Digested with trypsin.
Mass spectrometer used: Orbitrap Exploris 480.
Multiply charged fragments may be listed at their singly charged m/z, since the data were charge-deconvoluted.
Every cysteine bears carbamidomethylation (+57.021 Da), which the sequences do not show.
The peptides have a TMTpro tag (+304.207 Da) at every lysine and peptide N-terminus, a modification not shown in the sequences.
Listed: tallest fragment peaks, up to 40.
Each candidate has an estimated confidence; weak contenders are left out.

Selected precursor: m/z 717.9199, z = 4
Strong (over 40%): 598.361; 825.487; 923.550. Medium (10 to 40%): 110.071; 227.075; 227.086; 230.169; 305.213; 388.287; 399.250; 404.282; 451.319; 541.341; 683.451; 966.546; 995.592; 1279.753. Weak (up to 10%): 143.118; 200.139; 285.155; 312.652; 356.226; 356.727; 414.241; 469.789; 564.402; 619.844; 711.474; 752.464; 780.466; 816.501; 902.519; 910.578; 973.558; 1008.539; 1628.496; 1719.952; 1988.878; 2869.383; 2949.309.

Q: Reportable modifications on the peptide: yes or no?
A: No modification to report.

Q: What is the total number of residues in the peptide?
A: Its length is 18 residues.

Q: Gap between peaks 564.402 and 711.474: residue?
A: The difference is 147.072, which corresponds to phenylalanine (F), residue mass 147.068.

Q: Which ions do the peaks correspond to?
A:
* 598.361 = b3
* 825.487 = b5
* 923.550 = y5
* 404.282 = b1
* 541.341 = b2
* 451.319 = y1
* 305.213 = tag ion
* 110.071 = immonium H
* 995.592 = b7
* 356.226 = b4++
* 564.402 = y2
* 469.789 = b6++
* 285.155 = int(GIN)
* 619.844 = b10++
* 711.474 = y3
* 973.558 = b13++

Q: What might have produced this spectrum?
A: VHGINIGAGDQFKPDFLK
Confidence: 0.99

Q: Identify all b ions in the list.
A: b1, b2, b3, b4, b5, b6, b7, b10 and b13.